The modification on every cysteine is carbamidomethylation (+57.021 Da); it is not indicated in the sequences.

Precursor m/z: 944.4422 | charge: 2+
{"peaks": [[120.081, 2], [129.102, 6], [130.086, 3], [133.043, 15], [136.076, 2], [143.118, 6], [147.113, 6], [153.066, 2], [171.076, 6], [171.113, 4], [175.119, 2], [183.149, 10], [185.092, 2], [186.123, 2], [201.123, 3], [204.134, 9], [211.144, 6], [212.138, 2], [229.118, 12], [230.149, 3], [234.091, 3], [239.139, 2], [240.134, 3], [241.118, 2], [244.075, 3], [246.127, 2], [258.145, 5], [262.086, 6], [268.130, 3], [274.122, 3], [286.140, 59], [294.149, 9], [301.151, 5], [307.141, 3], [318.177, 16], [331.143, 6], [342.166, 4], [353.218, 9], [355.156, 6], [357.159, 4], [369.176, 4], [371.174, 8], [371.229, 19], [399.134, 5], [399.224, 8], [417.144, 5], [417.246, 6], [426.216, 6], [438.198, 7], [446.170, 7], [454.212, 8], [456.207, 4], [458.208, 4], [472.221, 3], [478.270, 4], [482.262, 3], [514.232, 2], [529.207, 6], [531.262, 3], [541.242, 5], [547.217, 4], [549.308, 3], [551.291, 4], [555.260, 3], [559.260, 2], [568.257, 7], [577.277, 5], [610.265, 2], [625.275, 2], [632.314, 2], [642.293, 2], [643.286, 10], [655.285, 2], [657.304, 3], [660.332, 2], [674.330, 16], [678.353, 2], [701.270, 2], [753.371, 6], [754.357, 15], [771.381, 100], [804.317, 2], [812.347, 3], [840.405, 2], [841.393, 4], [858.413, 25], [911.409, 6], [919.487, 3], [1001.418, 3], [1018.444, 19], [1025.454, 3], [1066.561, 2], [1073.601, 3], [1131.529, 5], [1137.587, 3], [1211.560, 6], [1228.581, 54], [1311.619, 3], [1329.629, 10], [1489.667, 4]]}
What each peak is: y(1) +K (147.113), y(2) +G (204.134), y(3) +N (318.177), y(4) +V (417.246), y(5) +C (577.277), y(6) +P (674.330), y(7) +P (771.381), y(8) +S (858.413), y(9) +C (1018.444), y(10) +I (1131.529), y(11) +P (1228.581), y(12) +T (1329.629), y(13) +C (1489.667), b(2) +ID (229.118), b(3) +G (286.140), b(4) +L (399.224), b(5) +C (559.260), b(12) (1311.619), y(1)-18 (129.102), y(1)-17 (130.086), y(2)-18 (186.123), y(3)-17 (301.151), y(6)-17 (657.304), y(7)-17 (754.357), y(8)-18 (840.405), y(8)-17 (841.393), y(9)-17 (1001.418), y(11)-17 (1211.560), b(3)-18 (268.130), b(5)-18 (541.242), b(6)-18 (642.293), a(2) (201.123), a(3) (258.145), a(4) (371.229), a(5) (531.262), int(GL-28) (143.118), int(GL) (171.113), int(PI-28) (183.149), int(SP) (185.092), int(PI) (211.144), int(CT-28) (234.091), int(CT-18) (244.075), int(LC-28) (246.127), int(CT) (262.086), int(LC) (274.122), int(GLC) (331.143), int(PCV) (357.159), int(PIC) (371.174), int(DGLC) (446.170), int(PPCV) (454.212), int(PICS) (458.208), int(LCTP) (472.221), int(PICSP) (555.260), int(PPCVN) (568.257), int(PPCVNG) (625.275), imm C(cam) (133.043)
Top candidate: IDGLCTPICSPPCVNGK
ID confidence: 0.99
Intensity explained: 77%; Bond coverage: 15 of 16

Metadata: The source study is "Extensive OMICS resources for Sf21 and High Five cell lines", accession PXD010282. The study's record names Spodoptera frugiperda and Trichoplusia ni. Experimental condition: strain: Sf21; material: cells; extract: tryptic peptides, high pH reversed-phase prefractionated; method: MaxQuant Andromeda peak list, HCD FTMS. Protein cleavage by trypsin. Fragment m/z values are singly charged equivalents where a charge could be assigned, and as recorded otherwise.